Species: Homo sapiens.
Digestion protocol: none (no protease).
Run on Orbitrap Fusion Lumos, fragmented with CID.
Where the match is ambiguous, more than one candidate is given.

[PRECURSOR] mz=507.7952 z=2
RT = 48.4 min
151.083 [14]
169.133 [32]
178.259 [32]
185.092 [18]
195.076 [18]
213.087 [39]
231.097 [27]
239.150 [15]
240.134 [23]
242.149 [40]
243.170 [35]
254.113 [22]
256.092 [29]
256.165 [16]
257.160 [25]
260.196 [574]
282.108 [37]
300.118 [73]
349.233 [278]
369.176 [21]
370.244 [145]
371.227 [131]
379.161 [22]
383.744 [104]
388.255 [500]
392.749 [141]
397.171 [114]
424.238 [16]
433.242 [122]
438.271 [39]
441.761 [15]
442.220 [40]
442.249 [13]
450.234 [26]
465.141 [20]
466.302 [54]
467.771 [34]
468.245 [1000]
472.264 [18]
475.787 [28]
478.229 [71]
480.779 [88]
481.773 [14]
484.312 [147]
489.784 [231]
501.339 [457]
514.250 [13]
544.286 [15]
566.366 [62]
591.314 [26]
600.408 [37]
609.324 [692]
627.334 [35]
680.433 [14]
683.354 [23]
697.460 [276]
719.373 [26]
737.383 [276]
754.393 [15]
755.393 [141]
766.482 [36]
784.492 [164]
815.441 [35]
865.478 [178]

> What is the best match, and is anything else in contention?
- ETSPVLQKL (firm, 99%)

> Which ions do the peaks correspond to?
mz,ion
185.092,int(SP)
213.087,b2-H2O
231.097,b2
242.149,int(LQ)
243.170,y2-NH3
257.160,int(QK)
260.196,y2
300.118,b3-H2O
349.233,y6++
370.244,y3-H2O
371.227,y3-NH3
383.744,y7-H2O++
388.255,y3
392.749,y7++
397.171,b4-H2O
433.242,b8-H2O++
438.271,int(PVLQ)
442.249,b8++
484.312,y4-NH3
501.339,y4
514.250,b5
566.366,int(PVLQK)
600.408,y5
609.324,b6-H2O
627.334,b6
680.433,y6-NH3
697.460,y6
737.383,b7-H2O
755.393,b7
766.482,y7-H2O
784.492,y7
865.478,b8-H2O